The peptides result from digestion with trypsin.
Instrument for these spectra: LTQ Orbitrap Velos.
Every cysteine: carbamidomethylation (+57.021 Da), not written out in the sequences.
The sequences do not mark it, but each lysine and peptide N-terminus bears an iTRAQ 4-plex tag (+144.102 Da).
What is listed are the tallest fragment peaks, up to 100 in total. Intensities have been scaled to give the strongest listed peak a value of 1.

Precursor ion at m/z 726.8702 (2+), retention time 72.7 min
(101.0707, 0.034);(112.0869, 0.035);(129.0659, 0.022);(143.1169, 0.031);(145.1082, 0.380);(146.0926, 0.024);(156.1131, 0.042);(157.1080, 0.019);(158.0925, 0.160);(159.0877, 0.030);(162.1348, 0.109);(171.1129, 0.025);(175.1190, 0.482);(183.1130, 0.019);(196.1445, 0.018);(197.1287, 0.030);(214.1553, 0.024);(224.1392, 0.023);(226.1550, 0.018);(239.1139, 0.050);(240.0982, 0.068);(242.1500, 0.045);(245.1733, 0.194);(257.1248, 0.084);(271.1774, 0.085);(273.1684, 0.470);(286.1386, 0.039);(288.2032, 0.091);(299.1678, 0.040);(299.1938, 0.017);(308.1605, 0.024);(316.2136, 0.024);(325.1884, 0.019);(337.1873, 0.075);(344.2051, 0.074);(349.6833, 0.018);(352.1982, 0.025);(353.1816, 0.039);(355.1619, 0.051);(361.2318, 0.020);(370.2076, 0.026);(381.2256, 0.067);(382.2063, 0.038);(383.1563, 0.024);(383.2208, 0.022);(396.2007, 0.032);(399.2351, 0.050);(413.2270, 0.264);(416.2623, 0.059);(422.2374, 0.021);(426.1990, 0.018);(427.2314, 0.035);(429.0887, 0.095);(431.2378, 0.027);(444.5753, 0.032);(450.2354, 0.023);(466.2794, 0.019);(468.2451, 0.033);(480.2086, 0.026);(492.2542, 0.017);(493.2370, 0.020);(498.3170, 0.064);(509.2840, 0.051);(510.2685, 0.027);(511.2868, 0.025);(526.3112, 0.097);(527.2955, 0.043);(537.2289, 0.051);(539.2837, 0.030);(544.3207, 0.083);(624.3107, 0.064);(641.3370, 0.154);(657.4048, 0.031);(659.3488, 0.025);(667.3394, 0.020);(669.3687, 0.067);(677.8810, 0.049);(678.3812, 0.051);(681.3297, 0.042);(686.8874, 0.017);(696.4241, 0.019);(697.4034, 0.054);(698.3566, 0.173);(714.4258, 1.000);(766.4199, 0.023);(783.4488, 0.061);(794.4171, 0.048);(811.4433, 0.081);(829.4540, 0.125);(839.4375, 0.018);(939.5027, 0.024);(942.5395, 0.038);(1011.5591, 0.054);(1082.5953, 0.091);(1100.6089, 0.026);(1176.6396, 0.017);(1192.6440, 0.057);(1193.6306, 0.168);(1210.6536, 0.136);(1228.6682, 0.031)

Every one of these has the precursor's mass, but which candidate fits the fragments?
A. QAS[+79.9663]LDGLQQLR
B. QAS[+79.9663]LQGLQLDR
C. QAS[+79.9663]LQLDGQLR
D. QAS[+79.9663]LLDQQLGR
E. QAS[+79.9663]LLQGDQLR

A - QAS[+79.9663]LDGLQQLR. The matched b and y ions number 10 for A, 6 for B, 8 for C, 6 for D and 8 for E.

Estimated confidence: 0.99
Peak annotations: 175.1190 y1, 288.2032 y2, 416.2623 y3, 544.3207 y4, 657.4048 y5, 714.4258 y6, 829.4540 y7, 942.5395 y8, 273.1684 b1, 344.2051 b2, 157.1080 y1-H2O, 158.0925 y1-NH3, 271.1774 y2-NH3, 399.2351 y3-NH3, 527.2955 y4-NH3, 697.4034 y6-NH3, 1011.5591 y9-H3PO4, 1082.5953 y10-H3PO4, 413.2270 b3-H3PO4, 526.3112 b4-H3PO4, 641.3370 b5-H3PO4, 698.3566 b6-H3PO4, 811.4433 b7-H3PO4, 939.5027 b8-H3PO4, 245.1733 a1, 316.2136 a2, 677.8810 precursor-H3PO4^2, 143.1169 internal GL-CO, 171.1129 internal GL, 214.1553 internal LQ-CO, 242.1500 internal LQ, 257.1248 internal QQ, 286.1386 internal LDG, 299.1678 internal GLQ, 370.2076 internal LQQ, 427.2314 internal GLQQ, 101.0707 imm Q, 112.0869 imm R-NH3, 145.1082 intact tag, 678.3812 precursor-H3PO4^2 M+1